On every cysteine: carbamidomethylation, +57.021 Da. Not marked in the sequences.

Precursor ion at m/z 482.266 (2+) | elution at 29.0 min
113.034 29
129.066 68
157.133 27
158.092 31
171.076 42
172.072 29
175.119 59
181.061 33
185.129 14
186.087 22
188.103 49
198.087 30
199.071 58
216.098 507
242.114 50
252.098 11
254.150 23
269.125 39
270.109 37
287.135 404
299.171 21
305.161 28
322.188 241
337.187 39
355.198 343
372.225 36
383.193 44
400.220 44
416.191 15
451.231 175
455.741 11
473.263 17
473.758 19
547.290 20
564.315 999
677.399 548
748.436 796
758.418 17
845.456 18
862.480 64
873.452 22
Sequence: TNAIIEFR - high
Modifications: none
Formula: C43H70N12O13
Bond coverage: 7 of 7
Species: Ferrimicrobium acidiphilum
Observed mass: 962.517 Da
Order not shown by the fragments: none
What each peak is: y4 564.32, y6 748.44, y5 677.40, b2 216.10, b3 287.14, y2 322.19, y3 451.23, y7 862.48, y1 175.12, b2-NH3 199.07, a2 188.10, b4 400.22, b4-NH3 383.19, b3-H2O 269.13, b3-NH3 270.11, a4 372.23, y1-NH3 158.09, b2-H2O 198.09, y2-NH3 305.16, int(AI-CO) 157.13, int(NA) 186.09, int(NAI) 299.17, y4-NH3 547.29, prec-NH3++ 473.76, y7-NH3 845.46, prec-H2O++ 473.26, int(AI) 185.13

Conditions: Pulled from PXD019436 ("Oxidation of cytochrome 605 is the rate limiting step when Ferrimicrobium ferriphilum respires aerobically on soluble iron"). The biological source of the sample is Ferrimicrobium acidiphilum DSM 19497. Sample details: strain: DSM 19497; material: cells. Digestion: trypsin. Which instrument and fragmentation? Orbitrap Fusion and HCD.